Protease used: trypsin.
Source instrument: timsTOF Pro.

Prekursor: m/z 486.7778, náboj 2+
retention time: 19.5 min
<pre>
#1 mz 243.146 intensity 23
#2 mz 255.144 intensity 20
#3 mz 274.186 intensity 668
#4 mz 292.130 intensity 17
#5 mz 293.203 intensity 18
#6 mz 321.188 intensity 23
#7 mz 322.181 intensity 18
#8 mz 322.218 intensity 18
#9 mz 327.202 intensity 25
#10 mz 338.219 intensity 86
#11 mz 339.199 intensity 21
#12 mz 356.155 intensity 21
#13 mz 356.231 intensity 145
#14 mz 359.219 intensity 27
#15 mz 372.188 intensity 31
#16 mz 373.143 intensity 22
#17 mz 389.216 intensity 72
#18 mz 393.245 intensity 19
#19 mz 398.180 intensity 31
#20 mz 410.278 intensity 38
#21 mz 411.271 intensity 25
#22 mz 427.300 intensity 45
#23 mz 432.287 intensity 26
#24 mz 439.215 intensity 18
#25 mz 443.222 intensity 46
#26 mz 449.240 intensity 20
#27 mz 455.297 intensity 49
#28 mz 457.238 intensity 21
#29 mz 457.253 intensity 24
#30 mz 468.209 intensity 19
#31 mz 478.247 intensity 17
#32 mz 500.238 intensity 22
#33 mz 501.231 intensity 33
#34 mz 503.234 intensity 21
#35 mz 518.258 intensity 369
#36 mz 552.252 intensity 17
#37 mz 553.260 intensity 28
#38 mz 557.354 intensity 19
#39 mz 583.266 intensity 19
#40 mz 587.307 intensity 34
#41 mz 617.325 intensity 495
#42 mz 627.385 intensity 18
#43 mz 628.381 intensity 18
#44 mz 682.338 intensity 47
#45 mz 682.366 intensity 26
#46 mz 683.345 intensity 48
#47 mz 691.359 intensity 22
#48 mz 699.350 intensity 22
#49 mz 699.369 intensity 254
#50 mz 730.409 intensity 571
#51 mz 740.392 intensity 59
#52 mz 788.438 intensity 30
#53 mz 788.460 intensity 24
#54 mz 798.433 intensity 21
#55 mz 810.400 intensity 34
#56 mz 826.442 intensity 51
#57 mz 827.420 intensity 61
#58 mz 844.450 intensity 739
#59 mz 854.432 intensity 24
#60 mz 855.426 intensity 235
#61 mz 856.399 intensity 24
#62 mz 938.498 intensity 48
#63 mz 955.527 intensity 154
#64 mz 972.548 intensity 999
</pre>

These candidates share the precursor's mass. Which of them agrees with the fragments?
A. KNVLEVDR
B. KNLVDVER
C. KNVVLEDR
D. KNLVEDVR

D, that is, KNLVEDVR. Tally of matched b and y ions: 7 for A, 8 for B, 4 for C and 11 for D.

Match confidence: secure
Explained peaks: b2 = 243.146, y2 = 274.186, internal NLV = 327.202, b3-H2O = 338.219, b3-NH3 = 339.199, b3 = 356.231, y3-NH3 = 372.188, y3 = 389.216, a4 = 427.300, b4 = 455.297, y4-H2O = 500.238, y4-NH3 = 501.231, y4 = 518.258, y5 = 617.325, b6-NH3 = 682.338, b6 = 699.369, y6 = 730.409, b7 = 798.433, y7-H2O = 826.442, y7-NH3 = 827.420, y7 = 844.450, prec = 972.548